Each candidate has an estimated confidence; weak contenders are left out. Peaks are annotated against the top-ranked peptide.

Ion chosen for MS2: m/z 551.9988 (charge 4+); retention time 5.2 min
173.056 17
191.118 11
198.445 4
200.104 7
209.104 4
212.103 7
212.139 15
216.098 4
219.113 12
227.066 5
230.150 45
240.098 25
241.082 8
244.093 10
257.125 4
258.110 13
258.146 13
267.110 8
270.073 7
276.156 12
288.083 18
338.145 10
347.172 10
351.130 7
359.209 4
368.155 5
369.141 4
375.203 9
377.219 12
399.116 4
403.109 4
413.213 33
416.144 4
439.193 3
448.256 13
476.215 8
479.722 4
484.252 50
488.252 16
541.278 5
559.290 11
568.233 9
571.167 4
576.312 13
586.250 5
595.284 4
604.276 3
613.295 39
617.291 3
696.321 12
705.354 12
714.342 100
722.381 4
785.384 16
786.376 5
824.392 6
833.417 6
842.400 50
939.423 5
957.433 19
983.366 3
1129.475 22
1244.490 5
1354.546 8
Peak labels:
m/z 173.056: internal-DG
m/z 191.118: internal-FA-CO
m/z 200.104: internal-AQ
m/z 209.104: internal-AH
m/z 212.139: b2-H2O
m/z 216.098: internal-QD-CO
m/z 219.113: internal-FA
m/z 230.150: b2
m/z 240.098: internal-QE-H2O
m/z 244.093: internal-QD
m/z 257.125: internal-QQ
m/z 258.110: internal-QE
m/z 258.146: y2-H2O
m/z 267.110: internal-HE
m/z 276.156: y2
m/z 288.083: internal-DGD
m/z 338.145: internal-EAH
m/z 347.172: internal-FAQ
m/z 359.209: b3-H2O
m/z 377.219: b3
m/z 403.109: internal-DGDD
m/z 413.213: y3
m/z 416.144: internal-QDGD
m/z 439.193: internal-TEAH
m/z 448.256: b4
m/z 476.215: internal-FAQE
m/z 484.252: y4
m/z 559.290: b5-NH3
m/z 576.312: b5
m/z 595.284: y5-H2O
m/z 613.295: y5
m/z 705.354: b6
m/z 714.342: y6
m/z 785.384: y7
m/z 824.392: y8-H2O
m/z 833.417: b7
m/z 842.400: y8
m/z 939.423: y9-H2O
m/z 957.433: y9
m/z 1129.475: y11
m/z 1354.546: y13-H2O
Match: TKFAQEQQDGDDGATEAHEK
Assignment confidence: confident
Other candidates: none
Mods: none
Theoretical neutral mass: 2203.9618 Da
Error: +2.0 ppm
Share of listed intensity explained: 83%
Backbone bonds with an ion: 15 of 19
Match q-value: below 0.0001
Order not fixed by the main ion series: T1-K2, Q8-D9, G10-D11, E19-K20

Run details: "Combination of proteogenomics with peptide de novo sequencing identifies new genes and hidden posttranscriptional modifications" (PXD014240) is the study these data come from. In terms of species, the sample is from Sordaria macrospora. Experimental condition: strain: R19027 (wild type); genotype: wild type; genome: PRJNA391581; material: mycelium; time: 7 days; medium: BMM liquid medium; method: trypsin digestion, pH 8. The digesting enzyme was trypsin.